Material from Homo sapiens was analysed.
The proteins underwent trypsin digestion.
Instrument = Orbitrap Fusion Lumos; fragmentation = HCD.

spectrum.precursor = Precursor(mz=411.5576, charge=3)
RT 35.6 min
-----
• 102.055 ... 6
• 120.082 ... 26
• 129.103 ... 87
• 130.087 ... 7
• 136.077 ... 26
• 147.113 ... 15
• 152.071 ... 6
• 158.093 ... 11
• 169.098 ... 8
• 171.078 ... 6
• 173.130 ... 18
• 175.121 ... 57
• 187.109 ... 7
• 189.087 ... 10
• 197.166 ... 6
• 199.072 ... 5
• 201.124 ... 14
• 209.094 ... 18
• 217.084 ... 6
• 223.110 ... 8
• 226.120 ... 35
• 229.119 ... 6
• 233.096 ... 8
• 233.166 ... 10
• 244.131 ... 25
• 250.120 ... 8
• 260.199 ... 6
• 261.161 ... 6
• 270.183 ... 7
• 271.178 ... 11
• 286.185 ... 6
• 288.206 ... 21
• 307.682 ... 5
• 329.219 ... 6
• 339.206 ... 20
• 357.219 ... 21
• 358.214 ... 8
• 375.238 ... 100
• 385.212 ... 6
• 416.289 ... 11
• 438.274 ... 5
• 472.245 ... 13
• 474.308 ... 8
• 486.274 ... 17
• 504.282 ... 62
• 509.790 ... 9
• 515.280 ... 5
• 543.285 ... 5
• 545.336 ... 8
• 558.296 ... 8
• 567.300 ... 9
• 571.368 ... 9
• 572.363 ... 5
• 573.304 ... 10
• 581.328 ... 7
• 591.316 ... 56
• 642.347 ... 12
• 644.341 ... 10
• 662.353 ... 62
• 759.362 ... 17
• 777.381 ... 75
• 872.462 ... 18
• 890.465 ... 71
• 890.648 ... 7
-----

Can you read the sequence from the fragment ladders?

With m/z 411.5576 and charge 3+, the precursor has a neutral mass of 1231.651 Da.

We read the y series from the C-terminus, starting from water plus a proton (19.018):
y1 175.121: +156.103 = R
y2 288.206: +113.085 = L/I
y3 375.238: +87.032 = S
y4 504.282: +129.044 = E
y5 591.316: +87.034 = S
y6 662.353: +71.037 = A
y7 777.381: +115.028 = D
y8 890.465: +113.084 = L/I
Step from the last y ion to MH+: 342.19 = a gap that may be R + W (this step gives no order)

Together the steps give (342.19 Da)LDASESLR, with each open stretch written as its mass. Any L could be I.

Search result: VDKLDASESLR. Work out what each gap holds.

342.19 Da is VDK, whose residues add up to 342.190.
Whole peptide: calculated 1231.641 Da, measured 1231.651.

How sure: confident
Assignments: imm(E) = 102.055, y1-17 = 158.093, int. SL-28 = 173.130, y1 = 175.121, a2 = 187.109, int. SE-28 = 189.087, int. SE-18 = 199.072, int. SL = 201.124, int. SE = 217.084, int. LD = 229.119, y4-17(2+) = 244.131, y2-17 = 271.178, y2 = 288.206, int. DKL = 357.219, y3-17 = 358.214, y3 = 375.238, b4-18 = 438.274, int. DKLD = 472.245, y4-18 = 486.274, y4 = 504.282, y9(2+) = 509.790, y10-18(2+) = 558.296, y10(2+) = 567.300, y5-18 = 573.304, y5 = 591.316, b6 = 642.347, y6-18 = 644.341, y6 = 662.353, y7 = 777.381, y8-18 = 872.462, y8 = 890.465